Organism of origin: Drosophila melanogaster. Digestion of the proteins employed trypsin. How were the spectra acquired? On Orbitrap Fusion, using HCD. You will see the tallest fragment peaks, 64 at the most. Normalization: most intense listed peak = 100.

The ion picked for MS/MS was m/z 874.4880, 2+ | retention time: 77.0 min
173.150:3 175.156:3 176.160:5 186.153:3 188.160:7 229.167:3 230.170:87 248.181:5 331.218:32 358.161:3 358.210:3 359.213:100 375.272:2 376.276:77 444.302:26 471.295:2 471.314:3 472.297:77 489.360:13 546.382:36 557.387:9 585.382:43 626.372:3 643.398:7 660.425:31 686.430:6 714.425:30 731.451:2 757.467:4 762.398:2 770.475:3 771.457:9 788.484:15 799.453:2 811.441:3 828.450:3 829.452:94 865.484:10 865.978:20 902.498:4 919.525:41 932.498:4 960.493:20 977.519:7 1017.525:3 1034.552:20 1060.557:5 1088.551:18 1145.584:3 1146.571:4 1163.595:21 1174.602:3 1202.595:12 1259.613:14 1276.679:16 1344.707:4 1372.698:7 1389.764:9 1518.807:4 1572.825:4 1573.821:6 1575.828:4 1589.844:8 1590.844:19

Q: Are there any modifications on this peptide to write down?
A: Yes. Mods: a TMT 6/10/11-plex tag on the N-terminus and a TMT 6/10/11-plex tag on K11.

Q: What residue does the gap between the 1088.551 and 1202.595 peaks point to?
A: gap=114.044; residue=asparagine (N); residue mass=114.043

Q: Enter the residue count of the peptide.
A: A total of 11 residues.

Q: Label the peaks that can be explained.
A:
230.170: intact tag
331.218: a1
358.161: int. IED
359.213: b1
376.276: y1
444.302: a2
472.297: b2
489.360: y2
546.382: y3
557.387: a3
585.382: b3
643.398: y4-NH3
660.425: y4
686.430: a4
714.425: b4
771.457: y5-NH3
788.484: y5
811.441: b5-H2O
829.452: b5
865.484: parent-H2O^2
865.978: parent-NH3^2
902.498: y6-NH3
919.525: y6
932.498: a6
960.493: b6
1017.525: y7-NH3
1034.552: y7
1060.557: a7
1088.551: b7
1145.584: y8-H2O
1146.571: y8-NH3
1163.595: y8
1174.602: a8
1202.595: b8
1259.613: b9
1276.679: y9
1344.707: a10
1372.698: b10
1389.764: y10

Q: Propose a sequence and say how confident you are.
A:
#1 [TMT6plex]-EIIEDMQNGIK[TMT6plex]	0.99

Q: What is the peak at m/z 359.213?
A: Ion b1 is the peak at m/z 359.213: the first residue (E), charge 1+.